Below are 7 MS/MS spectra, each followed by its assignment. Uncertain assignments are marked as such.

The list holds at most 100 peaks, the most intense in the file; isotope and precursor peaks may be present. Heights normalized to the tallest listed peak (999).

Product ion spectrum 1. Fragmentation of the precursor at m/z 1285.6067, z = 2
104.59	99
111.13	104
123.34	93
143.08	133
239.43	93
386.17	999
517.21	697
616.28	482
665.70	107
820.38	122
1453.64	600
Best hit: [+43.0058]-VADGMVFGALLPC[+57.0215]EEC[+57.0215]SGQLVFK
ID confidence: 0.40
Precursor neutral mass: 2569.199 Da
Explained peaks: y12 (1453.64) | b1 (143.08) | b4 (386.17) | b5 (517.21) | b6 (616.28)

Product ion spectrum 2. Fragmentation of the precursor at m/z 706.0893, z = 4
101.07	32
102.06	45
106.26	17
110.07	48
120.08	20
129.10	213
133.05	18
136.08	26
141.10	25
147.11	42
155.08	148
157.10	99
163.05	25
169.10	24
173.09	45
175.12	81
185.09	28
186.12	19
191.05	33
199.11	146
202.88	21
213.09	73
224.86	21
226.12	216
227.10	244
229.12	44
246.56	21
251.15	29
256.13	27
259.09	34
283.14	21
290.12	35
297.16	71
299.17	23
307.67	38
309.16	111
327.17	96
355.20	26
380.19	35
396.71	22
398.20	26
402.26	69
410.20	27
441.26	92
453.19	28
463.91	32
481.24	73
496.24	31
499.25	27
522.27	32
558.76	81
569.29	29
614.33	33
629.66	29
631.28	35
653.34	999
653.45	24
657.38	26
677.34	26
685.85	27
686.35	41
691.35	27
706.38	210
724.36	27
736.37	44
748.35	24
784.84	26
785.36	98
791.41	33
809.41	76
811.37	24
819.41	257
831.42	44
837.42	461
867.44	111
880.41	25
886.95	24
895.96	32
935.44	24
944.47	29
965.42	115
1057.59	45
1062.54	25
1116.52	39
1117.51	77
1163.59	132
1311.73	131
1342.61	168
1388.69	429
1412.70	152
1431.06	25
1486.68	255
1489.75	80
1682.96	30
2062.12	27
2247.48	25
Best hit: VRGGAPDPSPGATATPGAPAQPSS[+79.9663]PDARR
ID confidence: 0.65
Close rivals: VRGGAPDPSPGATATPGAPAQPS[+79.9663]SPDARR - 0.20
The site of the modification is ambiguous.
Protein's organism: Homo sapiens; Precursor neutral mass: 2820.328 Da
Explained peaks (best match): y1 (175.12) | y3 (402.26) | y5 (614.33) | y5^2 (307.67) | y8 (965.42) | y11^2 (631.28) | y14 (1486.68) | y17^2 (880.41) | b5 (441.26) | b7 (653.34) | b9 (837.42) | b11^2 (496.24) | b12 (1062.54) | b13 (1163.59) | b17 (1489.75) | y8-H3PO4 (867.44) | y14-H3PO4 (1388.69) | y15-H2O^2 (785.36) | y17-H3PO4^2 (831.42) | y19-H2O^2 (935.44) | b2-NH3^2 (120.08) | b9-H2O (819.41) | b9-H2O^2 (410.20) | b17-H2O^2 (736.37) | internal AP-CO (141.10) | internal PG (155.08) | internal PS-CO (157.10) | internal AP (169.10) | internal AT (173.09) | internal PS (185.09) | internal TP (199.11) | internal PD (213.09) | internal QP (226.12) | internal TPG (256.13) | internal PAQ (297.16) | internal PGAT (327.17) | internal PGATA (398.20) | internal PAQPS (481.24) | internal PGATAT (499.25) | internal PGAPAQ (522.27) | imm Q (101.07)

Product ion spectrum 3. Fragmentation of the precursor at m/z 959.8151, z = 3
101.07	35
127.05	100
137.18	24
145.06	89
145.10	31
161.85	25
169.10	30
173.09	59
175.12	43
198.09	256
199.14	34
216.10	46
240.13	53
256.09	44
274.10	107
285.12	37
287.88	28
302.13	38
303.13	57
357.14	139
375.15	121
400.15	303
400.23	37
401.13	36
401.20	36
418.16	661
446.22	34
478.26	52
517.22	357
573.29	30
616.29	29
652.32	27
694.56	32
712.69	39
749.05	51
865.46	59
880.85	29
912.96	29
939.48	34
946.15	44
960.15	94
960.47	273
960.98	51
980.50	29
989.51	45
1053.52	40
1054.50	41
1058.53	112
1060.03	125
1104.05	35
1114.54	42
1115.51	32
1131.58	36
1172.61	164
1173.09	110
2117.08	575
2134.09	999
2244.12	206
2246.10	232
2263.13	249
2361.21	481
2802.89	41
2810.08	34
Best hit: [+43.0058]-TASDVVQPAAVQAQGQVNDENRRPQR
ID confidence: 0.40
Precursor neutral mass: 2876.423 Da
Explained peaks: y1 (175.12) | y3 (400.23) | y7^2 (478.26) | y19 (2134.09) | y20^2 (1131.58) | y21 (2361.21) | b1 (145.06) | b2 (216.10) | b3 (303.13) | b4 (418.16) | b5 (517.22) | b6 (616.29) | y8-NH3 (1053.52) | y20-H2O (2244.12) | y21-NH3^2 (1172.61) | b2-H2O (198.09) | b3-H2O (285.12) | b4-H2O (400.15) | internal PA (169.10) | internal VV (199.14) | internal PAA (240.13) | internal ASD-H2O (256.09) | internal ASD (274.10) | internal SDV (302.13) | imm Q (101.07)

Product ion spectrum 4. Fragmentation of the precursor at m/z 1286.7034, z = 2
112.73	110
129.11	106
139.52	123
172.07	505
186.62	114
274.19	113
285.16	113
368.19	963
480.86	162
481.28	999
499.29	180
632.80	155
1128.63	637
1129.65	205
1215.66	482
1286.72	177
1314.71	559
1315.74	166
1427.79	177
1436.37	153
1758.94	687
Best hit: [+43.0058]-QITIIDSPSFIVSPLNSSSALALR
ID confidence: 0.40
Precursor neutral mass: 2571.392 Da
Explained peaks: y11 (1128.63) | y12 (1215.66) | y13 (1314.71) | y14 (1427.79) | y17 (1758.94) | b1 (172.07) | b2 (285.16) | b4 (499.29) | b3-H2O (368.19) | b4-H2O (481.28) | imm R (129.11)

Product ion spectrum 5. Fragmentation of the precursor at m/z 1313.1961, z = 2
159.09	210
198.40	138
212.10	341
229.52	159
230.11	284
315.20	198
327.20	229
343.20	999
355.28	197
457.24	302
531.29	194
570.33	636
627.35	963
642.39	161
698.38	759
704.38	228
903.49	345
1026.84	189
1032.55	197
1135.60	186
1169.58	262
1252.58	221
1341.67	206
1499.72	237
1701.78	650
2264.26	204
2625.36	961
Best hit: [+43.0058]-SVLNLGALLTTSATAHETVATGEGLR
ID confidence: 0.40
Precursor neutral mass: 2624.378 Da
Explained peaks: y5 (531.29) | y9 (903.49) | y11 (1169.58) | y13 (1341.67) | y15 (1499.72) | b2 (230.11) | b3 (343.20) | b4 (457.24) | b5 (570.33) | b6 (627.35) | b7 (698.38) | b2-H2O (212.10) | a3 (315.20) | internal VLN (327.20)

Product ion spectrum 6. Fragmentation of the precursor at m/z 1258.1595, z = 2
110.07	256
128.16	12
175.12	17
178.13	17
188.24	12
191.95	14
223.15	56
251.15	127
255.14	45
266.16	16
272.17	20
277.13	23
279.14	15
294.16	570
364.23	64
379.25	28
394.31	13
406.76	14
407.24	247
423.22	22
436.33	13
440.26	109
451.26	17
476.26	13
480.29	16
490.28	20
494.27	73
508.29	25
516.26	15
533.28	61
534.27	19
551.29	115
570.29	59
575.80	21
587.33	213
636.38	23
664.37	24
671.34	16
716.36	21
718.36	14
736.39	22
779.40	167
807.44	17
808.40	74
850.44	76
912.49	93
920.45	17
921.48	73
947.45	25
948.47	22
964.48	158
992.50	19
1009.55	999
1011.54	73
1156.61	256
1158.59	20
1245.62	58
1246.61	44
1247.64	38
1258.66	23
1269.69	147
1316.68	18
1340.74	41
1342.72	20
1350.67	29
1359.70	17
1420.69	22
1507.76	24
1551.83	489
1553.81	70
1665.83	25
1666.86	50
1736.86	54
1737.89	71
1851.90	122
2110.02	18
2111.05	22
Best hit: [+43.0058]-LHLSGIDANPNALFPPVEFPAPR
ID confidence: 0.90
Precursor mass error: +1.0 ppm; Protein's organism: Homo sapiens; Precursor neutral mass: 2514.304 Da
Explained peaks: y1 (175.12) | y2 (272.17) | y4 (440.26) | y5 (587.33) | y6 (716.36) | y8 (912.49) | y9 (1009.55) | y10 (1156.61) | y11 (1269.69) | y12 (1340.74) | y14 (1551.83) | y19^2 (1011.54) | b2 (294.16) | b3 (407.24) | b4 (494.27) | b5 (551.29) | b6 (664.37) | b7 (779.40) | b8 (850.44) | b9 (964.48) | b13 (1359.70) | y2-NH3 (255.14) | y5-NH3 (570.29) | b4-H2O (476.26) | b5-H2O (533.28) | b9-NH3 (947.45) | b13-H2O^2 (671.34) | a2 (266.16) | a3 (379.25) | a6 (636.38) | internal HL-CO (223.15) | internal HL (251.15) | internal PPVE (423.22) | imm H (110.07)

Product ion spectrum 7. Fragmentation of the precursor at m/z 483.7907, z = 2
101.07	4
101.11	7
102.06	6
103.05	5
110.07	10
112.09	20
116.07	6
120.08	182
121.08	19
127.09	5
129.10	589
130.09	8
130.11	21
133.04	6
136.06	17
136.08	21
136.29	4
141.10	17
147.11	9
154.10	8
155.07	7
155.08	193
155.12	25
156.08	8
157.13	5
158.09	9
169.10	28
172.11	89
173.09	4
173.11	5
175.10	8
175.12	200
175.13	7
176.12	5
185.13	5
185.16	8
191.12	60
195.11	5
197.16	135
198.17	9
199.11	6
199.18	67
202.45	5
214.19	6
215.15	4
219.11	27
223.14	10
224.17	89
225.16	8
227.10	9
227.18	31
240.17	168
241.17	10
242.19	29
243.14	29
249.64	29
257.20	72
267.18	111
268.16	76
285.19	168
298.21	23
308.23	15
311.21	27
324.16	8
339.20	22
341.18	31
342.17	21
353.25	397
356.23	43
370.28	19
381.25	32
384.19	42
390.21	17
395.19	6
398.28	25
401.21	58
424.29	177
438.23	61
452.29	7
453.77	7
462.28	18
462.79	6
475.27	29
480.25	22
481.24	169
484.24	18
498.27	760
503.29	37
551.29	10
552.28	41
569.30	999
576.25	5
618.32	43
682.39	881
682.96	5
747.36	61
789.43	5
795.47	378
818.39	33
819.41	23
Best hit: [+43.0058]-KLIPNPNK
ID confidence: 0.30
Close rivals: K[+43.0058]LIPNPNK - 0.10
The site of the modification is ambiguous.
Precursor neutral mass: 965.567 Da
Explained peaks (best match): y1 (147.11) | y5 (569.30) | y6 (682.39) | y7 (795.47) | b1 (172.11) | b2 (285.19) | b3 (398.28) | y1-H2O (129.10) | y1-NH3 (130.09) | y2-H2O (243.14) | y3-NH3 (341.18) | y5-NH3 (552.28) | b2-H2O (267.18) | b2-NH3 (268.16) | b3-NH3 (381.25) | a2 (257.20) | a3 (370.28) | prec-NH3^2 (475.27) | internal LI-CO (199.18) | internal LI (227.18) | imm K (101.11) | y1-H2O 13C (130.11) | b1 13C (173.11)

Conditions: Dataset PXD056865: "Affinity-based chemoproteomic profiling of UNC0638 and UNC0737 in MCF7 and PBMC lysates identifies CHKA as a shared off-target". Species: Homo sapiens. Affinity-based chemoproteomics was used to find protein targets of the G9a/GLP inhibitor UNC0638 and its inactive control UNC0737. A biotinylated UNC0638 analogue on streptavidin beads enriched binders from MCF7 or PBMC lysates pre-incubated with DMSO, UNC0638 or UNC0737 as competitors. Digested with trypsin. The instrument in this experiment was Q Exactive. Charge deconvolution was applied to those fragments whose charge was readable.